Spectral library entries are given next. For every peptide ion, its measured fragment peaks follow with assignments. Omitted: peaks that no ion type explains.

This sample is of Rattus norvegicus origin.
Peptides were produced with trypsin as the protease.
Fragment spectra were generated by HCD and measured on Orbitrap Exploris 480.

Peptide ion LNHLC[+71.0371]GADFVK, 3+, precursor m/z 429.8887
923.4645 : 66 (y8) | 895.4026 : 20 (b8) | 810.3823 : 73 (y7) | 709.3421 : 19 (b6) | 636.3362 : 80 (y6)
588.2885 : 25 (y10++ M+1) | 587.7840 : 24 (y10++) | 539.2365 : 25 (NHLC[+71.0371] internal) | 530.7659 : 15 (y9++) | 508.2772 : 59 (y4)
478.2802 : 21 (b4) | 461.2497 : 12 (b4-NH3) | 393.2488 : 26 (y3) | 365.1926 : 100 (b3) | 348.1657 : 28 (b3-NH3)
347.1834 : 13 (b3-H2O) | 263.1018 : 14 (DF internal) | 252.1087 : 66 (NH internal) | 251.1506 : 17 (HL internal) | 246.1817 : 28 (y2)
244.0932 : 18 (GAD internal) | 235.1080 : 17 (DF-CO internal) | 147.1129 : 56 (y1) | 130.0856 : 38 (y1-NH3) | 129.1019 : 41 (y1-H2O)
120.0806 : 66 (imm. F) | 110.0711 : 28 (imm. H)
How sure: 90%

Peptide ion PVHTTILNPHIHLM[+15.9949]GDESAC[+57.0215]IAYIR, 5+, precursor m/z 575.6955
1032.0082 : 5 (b19-NH3++) | 1005.0166 : 4 (b18++) | 995.9939 : 9 (b18-H2O++) | 961.4807 : 7 (b17++) | 896.9588 : 5 (b16++)
876.4929 : 8 (b8) | 866.4491 : 4 (y7) | 810.9410 : 3 (b14++) | 795.4128 : 16 (y6) | 762.4488 : 5 (b7)
681.3813 : 5 (b12++ M+1) | 680.8791 : 3 (b12++) | 670.3367 : 12 (b18+++) | 649.3689 : 4 (b6) | 641.3232 : 15 (b17+++)
635.3901 : 34 (y5) | 631.3547 : 6 (b6-H2O) | 598.6431 : 16 (b16+++ M+1) | 598.3107 : 13 (b16+++) | 540.9598 : 4 (b14+++)
536.2806 : 4 (b5) | 522.3032 : 100 (y4) | 451.2661 : 46 (y3) | 435.2377 : 4 (b4) | 434.2424 : 3 (y3-NH3)
398.2061 : 3 (y6++) | 334.1867 : 4 (b3) | 288.2039 : 10 (y2) | 271.1771 : 5 (y2-NH3) | 235.1089 : 4 (AY internal)
207.1134 : 3 (AY-CO internal) | 175.1193 : 12 (y1) | 169.1340 : 5 (a2) | 136.0760 : 5 (imm. Y) | 133.0429 : 23 (imm. C(cam))
110.0712 : 5 (imm. H)
How sure: 99%

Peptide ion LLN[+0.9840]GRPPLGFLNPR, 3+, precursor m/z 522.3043
1010.5780 : 30 (y9) | 913.5179 : 3 (y8) | 726.4072 : 33 (y13++) | 703.3817 : 3 (y6) | 669.8674 : 100 (y12++)
661.3487 : 9 (y12-NH3++) | 647.3621 : 6 (b12++) | 612.3523 : 38 (y11++) | 505.7873 : 10 (y9++) | 329.1575 : 7 (N[+0.9840]GR internal)
272.1711 : 2 (y2) | 255.1452 : 5 (y2-NH3) | 227.1750 : 3 (b2) | 199.1802 : 18 (a2)
How sure: 99%